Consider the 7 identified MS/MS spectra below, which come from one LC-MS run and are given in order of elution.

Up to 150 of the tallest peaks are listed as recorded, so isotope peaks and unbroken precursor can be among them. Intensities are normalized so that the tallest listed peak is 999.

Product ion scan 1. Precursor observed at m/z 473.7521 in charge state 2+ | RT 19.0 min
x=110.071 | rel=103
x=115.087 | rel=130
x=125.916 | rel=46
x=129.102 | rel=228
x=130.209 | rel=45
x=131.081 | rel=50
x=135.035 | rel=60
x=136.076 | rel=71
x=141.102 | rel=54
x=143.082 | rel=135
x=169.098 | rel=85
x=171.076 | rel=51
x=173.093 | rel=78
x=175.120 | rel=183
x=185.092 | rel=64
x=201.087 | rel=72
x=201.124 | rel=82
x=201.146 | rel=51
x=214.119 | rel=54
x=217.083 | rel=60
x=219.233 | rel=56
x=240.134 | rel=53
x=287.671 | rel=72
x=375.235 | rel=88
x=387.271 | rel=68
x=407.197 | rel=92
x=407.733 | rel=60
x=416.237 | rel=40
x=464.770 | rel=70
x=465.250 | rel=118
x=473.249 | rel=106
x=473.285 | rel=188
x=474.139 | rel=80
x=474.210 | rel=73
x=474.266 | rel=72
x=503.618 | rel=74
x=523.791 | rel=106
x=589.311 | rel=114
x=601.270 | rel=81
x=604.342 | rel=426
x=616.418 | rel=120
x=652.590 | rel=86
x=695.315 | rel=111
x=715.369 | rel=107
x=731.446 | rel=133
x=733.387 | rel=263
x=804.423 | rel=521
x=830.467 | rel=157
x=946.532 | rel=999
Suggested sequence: AAAETQSLR
How sure: 99%
Formula: C38H67N13O15
Intensity explained: 31%
Cleavages seen: 5 of 8
Protein match: Serine/threonine-protein kinase PRP4 homolog (PRP4K, Q13523)
Location: 2-10
Protein's organism: Homo sapiens
Fragment ions: a2 at 115.087 | b2 at 143.082 | y1 at 175.120 | b3 at 214.119 | y3 at 375.235 | y5 at 604.342 | y6-H2O at 715.369 | y6 at 733.387 | y7 at 804.423

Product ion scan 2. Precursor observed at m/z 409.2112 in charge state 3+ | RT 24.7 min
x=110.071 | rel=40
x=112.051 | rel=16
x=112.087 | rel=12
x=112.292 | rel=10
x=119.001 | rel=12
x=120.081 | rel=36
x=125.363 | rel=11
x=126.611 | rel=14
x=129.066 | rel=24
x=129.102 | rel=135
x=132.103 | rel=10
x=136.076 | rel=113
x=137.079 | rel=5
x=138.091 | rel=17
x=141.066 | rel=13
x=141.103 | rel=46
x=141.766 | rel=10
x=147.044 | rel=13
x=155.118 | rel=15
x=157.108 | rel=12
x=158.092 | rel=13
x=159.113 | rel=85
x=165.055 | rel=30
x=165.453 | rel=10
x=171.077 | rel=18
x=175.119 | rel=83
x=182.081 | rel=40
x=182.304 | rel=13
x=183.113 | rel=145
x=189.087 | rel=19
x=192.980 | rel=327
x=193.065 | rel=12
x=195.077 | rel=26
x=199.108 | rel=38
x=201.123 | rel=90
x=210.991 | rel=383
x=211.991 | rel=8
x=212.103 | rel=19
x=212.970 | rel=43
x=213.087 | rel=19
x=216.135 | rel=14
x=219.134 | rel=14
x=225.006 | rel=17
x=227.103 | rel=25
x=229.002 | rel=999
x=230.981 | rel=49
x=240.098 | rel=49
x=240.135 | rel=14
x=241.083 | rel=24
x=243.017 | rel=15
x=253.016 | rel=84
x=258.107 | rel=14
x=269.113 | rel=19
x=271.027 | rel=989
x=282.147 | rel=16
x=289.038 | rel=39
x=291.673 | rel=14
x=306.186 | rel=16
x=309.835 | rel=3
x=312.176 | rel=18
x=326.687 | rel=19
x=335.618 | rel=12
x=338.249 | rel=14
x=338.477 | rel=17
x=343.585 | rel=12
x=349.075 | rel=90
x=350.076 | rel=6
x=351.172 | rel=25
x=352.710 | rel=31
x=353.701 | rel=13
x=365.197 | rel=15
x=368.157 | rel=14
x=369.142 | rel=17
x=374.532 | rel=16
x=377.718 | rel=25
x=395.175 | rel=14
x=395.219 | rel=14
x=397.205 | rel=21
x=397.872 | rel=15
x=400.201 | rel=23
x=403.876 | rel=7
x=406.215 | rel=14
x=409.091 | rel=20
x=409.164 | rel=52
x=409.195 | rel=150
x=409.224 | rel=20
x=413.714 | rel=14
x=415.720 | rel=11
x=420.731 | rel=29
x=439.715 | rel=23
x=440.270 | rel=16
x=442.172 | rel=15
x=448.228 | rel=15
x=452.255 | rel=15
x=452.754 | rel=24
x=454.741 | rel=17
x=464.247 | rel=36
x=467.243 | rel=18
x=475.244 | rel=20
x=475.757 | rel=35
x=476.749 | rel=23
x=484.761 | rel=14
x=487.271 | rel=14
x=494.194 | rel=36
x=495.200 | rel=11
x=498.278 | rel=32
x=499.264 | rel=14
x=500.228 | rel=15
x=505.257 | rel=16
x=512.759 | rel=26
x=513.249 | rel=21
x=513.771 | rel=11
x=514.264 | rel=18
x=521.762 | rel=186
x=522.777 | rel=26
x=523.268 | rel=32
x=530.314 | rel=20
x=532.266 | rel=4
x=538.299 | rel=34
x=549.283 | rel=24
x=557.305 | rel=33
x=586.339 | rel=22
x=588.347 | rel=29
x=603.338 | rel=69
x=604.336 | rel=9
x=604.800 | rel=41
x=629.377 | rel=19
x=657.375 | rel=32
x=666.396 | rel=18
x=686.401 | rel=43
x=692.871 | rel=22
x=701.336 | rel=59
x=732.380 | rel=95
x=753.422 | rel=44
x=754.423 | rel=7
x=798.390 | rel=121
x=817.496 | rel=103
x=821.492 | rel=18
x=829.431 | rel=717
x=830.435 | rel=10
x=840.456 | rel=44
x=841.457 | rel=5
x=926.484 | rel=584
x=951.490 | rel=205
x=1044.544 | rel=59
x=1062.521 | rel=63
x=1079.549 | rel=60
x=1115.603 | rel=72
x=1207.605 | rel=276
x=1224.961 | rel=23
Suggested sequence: QEQSSKRLSY
How sure: 90%
Formula: C51H84N16O19
Intensity explained: 11%
Cleavages seen: 8 of 9
Protein match: Specifically androgen-regulated gene protein (SARG, Q9BW04)
Location: 552-561
Protein's organism: Homo sapiens
Fragment ions: immonium R-NH3 at 112.087 | immonium Y at 136.076 | immonium Y iso1 at 137.079 | y1 at 182.081 | b2-H2O at 240.098 | b2-NH3 at 241.083 | b2 at 258.107 | y2 at 269.113 | b3-H2O at 368.157 | b3-NH3 at 369.142 | b7-H2O^2+ at 413.714 | y7^2+ at 420.731 | y8-H2O^2+ at 475.757 | y8^2+ at 484.761 | b9-H2O^2+ at 513.771 | b9-NH3^2+ at 514.264 | b9^2+ at 522.777 | y4 at 538.299 | y9^2+ at 549.283 | y5 at 666.396 | y6 at 753.422 | y6 iso1 at 754.423 | y7 at 840.456 | y7 iso1 at 841.457 | y8-NH3 at 951.490 | b9 at 1044.544 | y9-H2O at 1079.549
Another precursor seems to contribute: EVAPPEYHRK [z=3] - y3 at 440.270 | y4 at 603.338 | y5 at 732.380 | y6 at 829.431 | y7 at 926.484

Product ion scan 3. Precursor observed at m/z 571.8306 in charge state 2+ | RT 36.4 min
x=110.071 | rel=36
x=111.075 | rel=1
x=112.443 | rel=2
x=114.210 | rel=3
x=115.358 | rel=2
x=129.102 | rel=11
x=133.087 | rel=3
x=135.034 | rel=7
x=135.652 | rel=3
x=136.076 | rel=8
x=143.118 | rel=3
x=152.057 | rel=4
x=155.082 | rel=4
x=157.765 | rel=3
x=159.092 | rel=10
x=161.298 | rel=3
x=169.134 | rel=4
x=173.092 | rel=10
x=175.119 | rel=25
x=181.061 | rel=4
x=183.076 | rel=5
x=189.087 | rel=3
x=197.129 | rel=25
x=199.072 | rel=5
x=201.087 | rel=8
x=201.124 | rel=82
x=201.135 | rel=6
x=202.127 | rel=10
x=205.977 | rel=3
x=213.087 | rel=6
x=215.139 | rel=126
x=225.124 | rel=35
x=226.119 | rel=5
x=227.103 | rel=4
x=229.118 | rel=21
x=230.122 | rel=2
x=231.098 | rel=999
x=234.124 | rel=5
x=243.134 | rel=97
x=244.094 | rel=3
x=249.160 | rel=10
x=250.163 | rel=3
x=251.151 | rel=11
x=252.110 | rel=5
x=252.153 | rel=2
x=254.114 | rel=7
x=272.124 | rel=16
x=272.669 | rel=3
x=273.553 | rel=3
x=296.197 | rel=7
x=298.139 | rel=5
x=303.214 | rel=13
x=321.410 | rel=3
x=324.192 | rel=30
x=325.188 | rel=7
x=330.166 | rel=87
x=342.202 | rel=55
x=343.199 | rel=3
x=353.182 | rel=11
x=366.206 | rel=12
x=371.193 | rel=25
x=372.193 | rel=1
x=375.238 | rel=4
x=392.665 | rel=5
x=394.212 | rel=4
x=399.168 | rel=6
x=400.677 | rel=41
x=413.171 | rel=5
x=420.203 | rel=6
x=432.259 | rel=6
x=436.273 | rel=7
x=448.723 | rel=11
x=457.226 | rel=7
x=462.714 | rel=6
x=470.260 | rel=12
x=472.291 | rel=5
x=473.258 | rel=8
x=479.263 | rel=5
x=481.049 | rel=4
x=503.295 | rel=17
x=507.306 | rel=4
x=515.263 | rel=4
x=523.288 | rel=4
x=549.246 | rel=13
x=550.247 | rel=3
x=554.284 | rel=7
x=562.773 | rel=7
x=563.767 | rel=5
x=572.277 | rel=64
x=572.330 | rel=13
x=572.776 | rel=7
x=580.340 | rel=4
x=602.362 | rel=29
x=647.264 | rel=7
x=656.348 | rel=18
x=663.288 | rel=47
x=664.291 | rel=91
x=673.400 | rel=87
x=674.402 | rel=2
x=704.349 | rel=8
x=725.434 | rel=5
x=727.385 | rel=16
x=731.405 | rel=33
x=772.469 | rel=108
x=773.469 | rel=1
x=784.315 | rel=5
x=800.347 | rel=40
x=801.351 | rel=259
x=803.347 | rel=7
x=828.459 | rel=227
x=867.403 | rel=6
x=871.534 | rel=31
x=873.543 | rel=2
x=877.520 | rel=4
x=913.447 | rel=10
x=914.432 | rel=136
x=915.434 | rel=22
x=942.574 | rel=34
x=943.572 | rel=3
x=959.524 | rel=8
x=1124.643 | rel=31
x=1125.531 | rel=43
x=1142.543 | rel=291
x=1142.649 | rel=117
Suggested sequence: EAAVVAVAEKR
How sure: 90%
Formula: C49H87N15O16
Intensity explained: 15%
Cleavages seen: 10 of 10
Protein match: Selenoprotein H (SELENOH, Q8IZQ5)
Location: 11-21
Protein's organism: Homo sapiens
Fragment ions: a2 at 173.092 | y1 at 175.119 | b2-H2O at 183.076 | b2 at 201.087 | b3-H2O at 254.114 | b3 at 272.124 | y2 at 303.214 | a4 at 343.199 | b4-H2O at 353.182 | b4 at 371.193 | b4 iso1 at 372.193 | y3 at 432.259 | y8^2+ at 436.273 | b5 at 470.260 | y4 at 503.295 | y10^2+ at 507.306 | b6-H2O at 523.288 | y5 at 602.362 | y6 at 673.400 | y6 iso1 at 674.402 | y7 at 772.469 | y7 iso1 at 773.469 | y8 at 871.534 | y9 at 942.574 | y9 iso1 at 943.572 | parent at 1142.649
Another precursor seems to contribute: DIIHNENMR [z=2] - b2 at 229.118 | b3 at 342.202 | y3 at 420.203 | b4 at 479.263 | y4 at 549.246 | y5 at 663.288 | y6 at 800.347

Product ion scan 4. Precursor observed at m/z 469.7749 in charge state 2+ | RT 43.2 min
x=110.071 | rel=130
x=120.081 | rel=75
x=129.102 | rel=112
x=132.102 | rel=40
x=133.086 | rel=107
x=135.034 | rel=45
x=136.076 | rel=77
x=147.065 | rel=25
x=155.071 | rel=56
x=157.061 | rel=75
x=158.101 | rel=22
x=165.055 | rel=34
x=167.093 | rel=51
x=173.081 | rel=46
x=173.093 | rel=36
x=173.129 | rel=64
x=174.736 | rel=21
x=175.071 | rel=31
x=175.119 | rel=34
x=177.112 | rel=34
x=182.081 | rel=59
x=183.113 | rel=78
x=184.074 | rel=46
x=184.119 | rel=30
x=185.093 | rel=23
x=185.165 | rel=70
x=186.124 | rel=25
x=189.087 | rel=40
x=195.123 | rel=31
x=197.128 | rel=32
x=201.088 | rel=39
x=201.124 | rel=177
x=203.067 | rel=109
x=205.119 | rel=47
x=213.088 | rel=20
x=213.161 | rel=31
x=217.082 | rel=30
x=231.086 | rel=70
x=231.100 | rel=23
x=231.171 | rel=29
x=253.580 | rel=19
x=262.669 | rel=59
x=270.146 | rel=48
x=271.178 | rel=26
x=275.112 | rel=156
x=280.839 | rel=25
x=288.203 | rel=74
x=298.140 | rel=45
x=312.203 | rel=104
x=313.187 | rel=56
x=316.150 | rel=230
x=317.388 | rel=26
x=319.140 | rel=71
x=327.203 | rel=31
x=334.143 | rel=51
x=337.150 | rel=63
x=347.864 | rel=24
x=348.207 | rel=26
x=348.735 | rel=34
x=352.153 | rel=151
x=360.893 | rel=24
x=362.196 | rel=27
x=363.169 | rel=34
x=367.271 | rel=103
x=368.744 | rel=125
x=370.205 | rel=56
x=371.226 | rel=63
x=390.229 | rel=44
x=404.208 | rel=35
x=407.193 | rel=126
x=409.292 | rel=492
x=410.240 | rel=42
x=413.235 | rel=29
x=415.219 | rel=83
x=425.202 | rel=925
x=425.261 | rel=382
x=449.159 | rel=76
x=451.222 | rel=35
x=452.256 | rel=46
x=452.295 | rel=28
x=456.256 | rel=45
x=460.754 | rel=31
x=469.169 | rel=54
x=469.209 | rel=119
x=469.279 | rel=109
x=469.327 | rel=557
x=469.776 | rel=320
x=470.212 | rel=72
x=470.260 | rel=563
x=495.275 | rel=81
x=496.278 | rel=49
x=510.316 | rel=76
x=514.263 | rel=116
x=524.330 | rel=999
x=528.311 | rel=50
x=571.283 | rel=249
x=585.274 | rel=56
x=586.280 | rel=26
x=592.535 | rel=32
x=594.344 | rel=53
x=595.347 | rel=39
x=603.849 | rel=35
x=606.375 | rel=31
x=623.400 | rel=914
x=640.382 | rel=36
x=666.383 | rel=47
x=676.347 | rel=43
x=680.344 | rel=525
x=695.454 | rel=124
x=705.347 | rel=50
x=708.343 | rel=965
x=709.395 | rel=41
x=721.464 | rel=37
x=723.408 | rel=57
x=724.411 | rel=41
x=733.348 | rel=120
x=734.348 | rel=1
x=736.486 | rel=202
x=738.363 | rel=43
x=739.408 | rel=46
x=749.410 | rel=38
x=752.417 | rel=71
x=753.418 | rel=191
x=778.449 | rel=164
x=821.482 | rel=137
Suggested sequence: SDIVVHRL
How sure: 99%
Formula: C41H71N13O12
Intensity explained: 28%
Cleavages seen: 6 of 7
Protein match: DIS3-like exonuclease 1 (DIS3L, Q8TF46)
Location: 803-810
Protein's organism: Homo sapiens
Fragment ions: immonium H at 110.071 | y1 at 132.102 | a2 at 175.071 | b2 at 203.067 | y4^2+ at 262.669 | y2-NH3 at 271.178 | y2 at 288.203 | b3-H2O at 298.140 | y5^2+ at 312.203 | b3 at 316.150 | y6^2+ at 368.744 | b4 at 415.219 | y3 at 425.261 | parent^2+ at 469.776 | y4 at 524.330 | y5-NH3 at 606.375 | y5 at 623.400 | y6 at 736.486

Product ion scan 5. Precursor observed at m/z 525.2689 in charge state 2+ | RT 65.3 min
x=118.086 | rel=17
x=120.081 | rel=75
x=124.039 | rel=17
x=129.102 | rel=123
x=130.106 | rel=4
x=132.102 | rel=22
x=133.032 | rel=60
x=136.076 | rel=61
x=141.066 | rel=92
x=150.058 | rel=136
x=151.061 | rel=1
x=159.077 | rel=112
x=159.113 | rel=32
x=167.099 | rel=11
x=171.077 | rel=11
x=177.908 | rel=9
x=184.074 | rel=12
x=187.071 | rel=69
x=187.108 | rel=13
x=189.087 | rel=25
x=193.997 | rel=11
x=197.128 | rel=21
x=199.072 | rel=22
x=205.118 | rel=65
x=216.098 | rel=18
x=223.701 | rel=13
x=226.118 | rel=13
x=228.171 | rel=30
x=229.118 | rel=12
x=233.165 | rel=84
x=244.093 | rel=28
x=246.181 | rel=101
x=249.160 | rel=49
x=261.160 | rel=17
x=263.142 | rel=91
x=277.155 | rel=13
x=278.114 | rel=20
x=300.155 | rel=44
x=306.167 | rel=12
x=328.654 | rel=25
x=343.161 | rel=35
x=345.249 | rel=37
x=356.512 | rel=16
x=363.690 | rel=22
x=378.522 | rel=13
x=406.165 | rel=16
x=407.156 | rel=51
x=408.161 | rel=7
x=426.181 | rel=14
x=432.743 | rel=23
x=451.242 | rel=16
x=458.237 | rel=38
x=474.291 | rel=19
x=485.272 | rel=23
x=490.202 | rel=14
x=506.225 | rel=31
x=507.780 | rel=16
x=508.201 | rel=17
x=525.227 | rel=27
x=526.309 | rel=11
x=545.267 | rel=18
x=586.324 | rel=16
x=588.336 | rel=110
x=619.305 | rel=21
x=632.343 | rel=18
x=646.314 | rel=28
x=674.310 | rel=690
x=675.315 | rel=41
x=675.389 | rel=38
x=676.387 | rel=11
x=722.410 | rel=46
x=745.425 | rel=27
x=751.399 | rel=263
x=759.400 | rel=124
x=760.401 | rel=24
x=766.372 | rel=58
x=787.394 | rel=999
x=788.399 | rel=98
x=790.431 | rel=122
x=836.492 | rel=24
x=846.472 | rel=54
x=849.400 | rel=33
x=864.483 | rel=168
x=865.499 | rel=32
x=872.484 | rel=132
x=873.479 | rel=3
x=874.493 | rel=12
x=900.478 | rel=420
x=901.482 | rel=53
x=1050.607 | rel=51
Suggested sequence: RETASELLM
How sure: 98%
Formula: C43H76N12O16S
Intensity explained: 54%
Cleavages seen: 5 of 8
Protein match: Spectrin beta chain, non-erythrocytic 1 (SPTBN1, Q01082)
Location: 1261-1269
Protein's organism: Homo sapiens
Fragment ions: internal-AS-H2O at 141.066 | y1 at 150.058 | y1 iso1 at 151.061 | internal-AS at 159.077 | y2 at 263.142 | b6-H2O^2+ at 328.654 | b4 at 458.237 | b5 at 545.267 | a6 at 646.314 | b6 at 674.310 | b6 iso1 at 675.315 | a7 at 759.400 | a7 iso1 at 760.401 | b7 at 787.394 | b7 iso1 at 788.399 | a8 at 872.484 | b8 at 900.478 | b8 iso1 at 901.482
Another precursor seems to contribute: GELYNEVKV [z=2] - y1 at 118.086 | b2 at 187.071 | y2 at 246.181 | b3 at 300.155 | y3 at 345.249 | y4 at 474.291 | y5 at 588.336 | y6 at 751.399 | y7 at 864.483

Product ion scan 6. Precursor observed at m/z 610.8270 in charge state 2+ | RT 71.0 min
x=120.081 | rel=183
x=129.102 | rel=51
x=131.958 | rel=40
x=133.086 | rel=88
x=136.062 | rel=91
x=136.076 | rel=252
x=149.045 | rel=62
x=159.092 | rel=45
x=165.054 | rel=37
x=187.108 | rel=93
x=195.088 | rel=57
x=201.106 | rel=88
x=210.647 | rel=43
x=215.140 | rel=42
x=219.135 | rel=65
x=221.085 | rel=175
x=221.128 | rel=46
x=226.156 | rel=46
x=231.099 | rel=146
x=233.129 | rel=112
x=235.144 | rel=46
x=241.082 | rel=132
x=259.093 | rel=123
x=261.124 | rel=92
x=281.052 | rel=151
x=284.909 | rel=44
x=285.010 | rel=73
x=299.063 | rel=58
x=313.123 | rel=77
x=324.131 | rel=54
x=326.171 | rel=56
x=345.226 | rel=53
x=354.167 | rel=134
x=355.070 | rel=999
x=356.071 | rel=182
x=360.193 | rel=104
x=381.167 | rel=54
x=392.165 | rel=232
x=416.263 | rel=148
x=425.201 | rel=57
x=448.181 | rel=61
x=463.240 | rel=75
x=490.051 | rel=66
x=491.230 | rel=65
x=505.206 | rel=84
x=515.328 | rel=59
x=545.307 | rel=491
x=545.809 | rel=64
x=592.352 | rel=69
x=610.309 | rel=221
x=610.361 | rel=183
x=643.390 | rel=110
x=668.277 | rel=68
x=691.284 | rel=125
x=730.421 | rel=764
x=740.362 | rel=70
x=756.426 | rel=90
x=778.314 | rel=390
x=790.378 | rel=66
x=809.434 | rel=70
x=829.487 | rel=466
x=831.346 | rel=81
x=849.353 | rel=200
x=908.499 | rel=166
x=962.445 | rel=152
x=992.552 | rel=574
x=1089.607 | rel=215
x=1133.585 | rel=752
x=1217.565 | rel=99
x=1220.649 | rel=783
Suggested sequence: MPYVSQVAIGR
How sure: 99%
Formula: C54H89N15O15S
Intensity explained: 40%
Cleavages seen: 8 of 10
Protein match: UDP-glucose 4-epimerase (GALE, Q14376)
Location: 209-219
Protein's organism: Homo sapiens
Fragment ions: immonium Y at 136.076 | a2 at 201.106 | y3 at 345.226 | internal-PYV at 360.193 | b3 at 392.165 | y4 at 416.263 | a4 at 463.240 | b4 at 491.230 | y5 at 515.328 | y10^2+ at 545.307 | y10^2+ iso1 at 545.809 | y6 at 643.390 | y7 at 730.421 | y8 at 829.487 | y9 at 992.552 | y10 at 1089.607 | parent at 1220.649
Another precursor seems to contribute: EELASWGHEY [z=2] - b2 at 259.093 | y3 at 448.181 | y4 at 505.206 | y5 at 691.284 | y6 at 778.314 | y7 at 849.353

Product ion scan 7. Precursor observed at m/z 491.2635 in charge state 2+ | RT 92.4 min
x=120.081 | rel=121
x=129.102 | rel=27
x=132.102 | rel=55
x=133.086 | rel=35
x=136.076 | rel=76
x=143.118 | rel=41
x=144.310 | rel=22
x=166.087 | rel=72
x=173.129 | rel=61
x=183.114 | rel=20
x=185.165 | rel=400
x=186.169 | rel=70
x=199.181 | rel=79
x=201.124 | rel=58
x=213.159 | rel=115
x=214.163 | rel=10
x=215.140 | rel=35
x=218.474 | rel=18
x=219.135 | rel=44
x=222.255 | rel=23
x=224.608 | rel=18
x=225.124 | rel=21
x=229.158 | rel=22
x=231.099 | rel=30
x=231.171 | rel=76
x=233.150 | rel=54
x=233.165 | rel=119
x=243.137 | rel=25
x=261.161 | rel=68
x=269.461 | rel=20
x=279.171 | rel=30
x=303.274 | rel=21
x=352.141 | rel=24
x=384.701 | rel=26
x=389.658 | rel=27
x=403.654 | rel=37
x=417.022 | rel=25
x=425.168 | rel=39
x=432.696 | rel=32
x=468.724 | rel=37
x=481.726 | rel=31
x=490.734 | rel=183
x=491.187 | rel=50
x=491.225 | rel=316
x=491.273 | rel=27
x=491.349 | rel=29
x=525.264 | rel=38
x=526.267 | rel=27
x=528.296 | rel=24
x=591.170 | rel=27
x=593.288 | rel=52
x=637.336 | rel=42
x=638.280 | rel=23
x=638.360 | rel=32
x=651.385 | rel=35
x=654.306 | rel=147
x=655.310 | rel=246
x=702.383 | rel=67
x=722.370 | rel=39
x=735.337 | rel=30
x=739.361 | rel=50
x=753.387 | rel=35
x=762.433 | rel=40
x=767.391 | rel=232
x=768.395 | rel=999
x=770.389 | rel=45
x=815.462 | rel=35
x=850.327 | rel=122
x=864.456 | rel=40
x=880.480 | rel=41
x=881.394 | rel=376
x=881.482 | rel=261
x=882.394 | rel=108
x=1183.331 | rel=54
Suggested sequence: TLLNGHMPV
How sure: 90%
Formula: C43H72N12O12S
Intensity explained: 8%
Cleavages seen: 5 of 8
Protein match: ETS domain-containing protein Elk-3 (ELK3, P41970)
Location: 378-386
Protein's organism: Homo sapiens
Fragment ions: b2 at 215.140 | y6 at 654.306 | b7 at 767.391 | b8 at 864.456 | y8 at 880.480

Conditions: The sample comes from Homo sapiens. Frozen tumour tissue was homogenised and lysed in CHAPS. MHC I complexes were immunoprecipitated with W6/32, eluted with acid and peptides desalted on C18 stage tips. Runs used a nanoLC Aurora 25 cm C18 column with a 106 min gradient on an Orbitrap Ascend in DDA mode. Keep in mind that nobody digested this sample with a protease before measuring it. Which instrument? Orbitrap Ascend.